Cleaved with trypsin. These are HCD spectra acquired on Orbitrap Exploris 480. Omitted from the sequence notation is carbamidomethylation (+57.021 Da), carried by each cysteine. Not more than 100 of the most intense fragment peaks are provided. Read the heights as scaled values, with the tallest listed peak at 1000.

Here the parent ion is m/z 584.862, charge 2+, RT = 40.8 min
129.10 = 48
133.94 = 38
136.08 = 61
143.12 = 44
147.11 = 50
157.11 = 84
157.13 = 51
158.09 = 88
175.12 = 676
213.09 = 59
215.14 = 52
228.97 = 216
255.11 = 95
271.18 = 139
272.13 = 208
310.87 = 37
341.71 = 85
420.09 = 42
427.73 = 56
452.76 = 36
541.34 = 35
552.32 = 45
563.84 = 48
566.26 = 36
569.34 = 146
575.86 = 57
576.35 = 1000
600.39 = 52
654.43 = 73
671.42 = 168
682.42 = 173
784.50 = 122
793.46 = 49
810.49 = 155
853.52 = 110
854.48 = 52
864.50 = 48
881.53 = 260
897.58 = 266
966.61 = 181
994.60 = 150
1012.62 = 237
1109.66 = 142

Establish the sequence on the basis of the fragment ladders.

The precursor sits at m/z 584.862 with charge 2+, so the neutral mass is 1167.709 Da.

Reading the y ions from the C-terminus, with water plus a proton (19.018) as the start:
y1 175.12: +156.10 = R
y ion 600.39: +425.27 = a stretch that the mass alone does not identify
y ion 671.42: +71.03 = A
y ion 784.50: +113.08 = L/I
y ion 897.58: +113.08 = L/I
y ion 1012.62: +115.04 = D
Remainder from the last y ion to MH+: 156.10 = R

Reading from the N-terminal end, the b series starts at a proton (1.007):
b2 272.13: +271.12 = a gap that may be D + R (this step gives no order)
b ion 569.34: +297.21 = a stretch that the mass alone does not identify
b ion 682.42: +113.08 = L/I
b ion 810.49: +128.07 = Q
b ion 881.53: +71.04 = A
b ion 994.60: +113.07 = L/I
From the last b ion to the whole peptide (MH+ - H2O): 156.11 = R

It matches RDLLAIQAIR, which is 1167.709 Da by calculation. The masses do not tell L from I, so that choice is not read from the ladders.

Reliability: 99%
Peak annotations: {"y1": 175.12, "y5": 600.39, "y6": 671.42, "y7": 784.50, "y8": 897.58, "y9": 1012.62, "b2": 272.13, "b5": 569.34, "b6": 682.42, "b6(2+)": 341.71, "b7": 810.49, "b8": 881.53, "b9": 994.60, "y1-18": 157.11, "y1-17": 158.09, "y2-17": 271.18, "b2-17": 255.11, "b5-17": 552.32, "b7-17": 793.46, "b8-17": 864.50, "a5": 541.34, "a6": 654.43, "a8": 853.52, "a9": 966.61, "prec-18(2+)": 575.86, "prec-17(2+)": 576.35}